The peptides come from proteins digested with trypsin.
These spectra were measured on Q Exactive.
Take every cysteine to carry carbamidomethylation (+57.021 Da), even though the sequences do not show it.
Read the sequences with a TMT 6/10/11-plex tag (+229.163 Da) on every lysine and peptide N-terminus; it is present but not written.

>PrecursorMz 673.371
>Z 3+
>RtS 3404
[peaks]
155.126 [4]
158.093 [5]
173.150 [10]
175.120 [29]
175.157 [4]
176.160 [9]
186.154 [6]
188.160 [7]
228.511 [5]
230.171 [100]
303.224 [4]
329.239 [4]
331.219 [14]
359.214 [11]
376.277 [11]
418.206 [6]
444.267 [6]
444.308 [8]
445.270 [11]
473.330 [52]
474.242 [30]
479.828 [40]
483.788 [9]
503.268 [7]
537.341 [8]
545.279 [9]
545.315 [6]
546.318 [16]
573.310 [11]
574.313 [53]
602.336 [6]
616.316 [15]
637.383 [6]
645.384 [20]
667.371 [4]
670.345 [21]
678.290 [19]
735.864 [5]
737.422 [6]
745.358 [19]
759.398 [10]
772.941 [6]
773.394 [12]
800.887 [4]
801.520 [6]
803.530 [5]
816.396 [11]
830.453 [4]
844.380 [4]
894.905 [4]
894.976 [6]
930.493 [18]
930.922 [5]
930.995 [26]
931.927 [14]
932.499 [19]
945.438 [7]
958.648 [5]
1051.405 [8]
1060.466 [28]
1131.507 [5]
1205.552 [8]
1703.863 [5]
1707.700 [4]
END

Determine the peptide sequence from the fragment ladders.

Taking the precursor at m/z 673.371 with its charge of 3+, we get a neutral mass of 2017.091 Da.

The y ions, taken from the C-terminus, build up from water plus a proton (19.018):
y1 376.277: +357.259 = K(+229.16)
y2 473.330: +97.053 = P
y? 958.648: +485.318 = a gap that may be K(+229.16) + Q (this step gives no order)
Spacing between the final y ion and MH+: 1059.45 = a gap, not read here

b series | from N-terminus | start H+ (1.007):
b1 359.214: +358.207 = E with the terminal +229.16
b2 474.242: +115.028 = D
b3 545.279: +71.037 = A
b4 616.316: +71.037 = A
b5 745.358: +129.042 = E
b6 816.396: +71.038 = A
b7 945.438: +129.042 = E
b8 1060.466: +115.028 = D
b9 1131.507: +71.041 = A

Given the precursor mass, the b ion at 1131.507 and the y ion at 473.330 break bonds that are 414.27 apart: a gap that may be G + K(+229.16) (this step gives no order)

So far the sequence reads EDAAEAEDA[414.27]PK, with masses in place of the unread parts.

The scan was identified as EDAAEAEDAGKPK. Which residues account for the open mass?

GK(+229.16) weighs 414.279, for the gap of 414.27.
Its calculated mass is 2017.094 Da, and the precursor gives 2017.091.

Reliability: 99%
Peak assignments: 230.171 -> tag ion, 331.219 -> a1, 359.214 -> b1, 376.277 -> y1, 444.308 -> y4++, 473.330 -> y2, 474.242 -> b2, 479.828 -> y5++, 537.341 -> y6++, 545.279 -> b3, 616.316 -> b4, 637.383 -> y8++, 667.371 -> parent-H2O+++, 737.422 -> y10++, 745.358 -> b5, 772.941 -> y11++, 773.394 -> b11++, 816.396 -> b6, 830.453 -> y12++, 945.438 -> b7, 958.648 -> y5, 1060.466 -> b8, 1131.507 -> b9